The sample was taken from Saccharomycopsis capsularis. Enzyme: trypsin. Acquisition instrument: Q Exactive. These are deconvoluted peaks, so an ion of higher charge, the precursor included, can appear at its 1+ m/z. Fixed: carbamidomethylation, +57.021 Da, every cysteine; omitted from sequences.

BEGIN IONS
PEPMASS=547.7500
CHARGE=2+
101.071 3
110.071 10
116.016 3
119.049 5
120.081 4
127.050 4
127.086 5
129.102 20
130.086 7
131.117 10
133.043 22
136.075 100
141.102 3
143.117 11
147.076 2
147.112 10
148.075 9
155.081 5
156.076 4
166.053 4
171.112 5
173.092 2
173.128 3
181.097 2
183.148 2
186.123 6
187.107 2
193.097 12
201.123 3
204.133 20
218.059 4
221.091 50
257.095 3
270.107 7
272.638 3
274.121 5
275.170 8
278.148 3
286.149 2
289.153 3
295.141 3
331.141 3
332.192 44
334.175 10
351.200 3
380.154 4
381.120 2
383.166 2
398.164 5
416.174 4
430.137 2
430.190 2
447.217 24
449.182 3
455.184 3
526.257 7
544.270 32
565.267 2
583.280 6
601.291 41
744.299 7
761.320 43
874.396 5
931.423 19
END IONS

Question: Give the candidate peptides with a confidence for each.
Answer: YGLCGPN(+0.98)GAGK 99%

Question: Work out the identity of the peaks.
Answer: y1 147.112, y2 204.133, y3 275.170, y4 332.192, y5 447.217, y6 544.270, y6^2 272.638, y7 601.291, y8 761.320, y9 874.396, y10 931.423, b2 221.091, b3 334.175, y1-H2O 129.102, y1-NH3 130.086, y2-H2O 186.123, y2-NH3 187.107, y5-NH3 430.190, y8-NH3 744.299, a2 193.097, int. GP-CO 127.086, int. GL-CO 143.117, int. GP 155.081, int. GL 171.112, int. CG 218.059, int. GPN(+0.98) 270.107, int. LC 274.121, int. GLC 331.141, int. PN(+0.98)GAG 398.164, int. CGPN(+0.98) 430.137, imm(C(cam)) 133.043, imm(Y) 136.075

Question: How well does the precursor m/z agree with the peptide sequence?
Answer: With a calculated m/z of 547.7504, the error comes to -0.7 ppm.

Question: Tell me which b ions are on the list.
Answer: b2 and b3.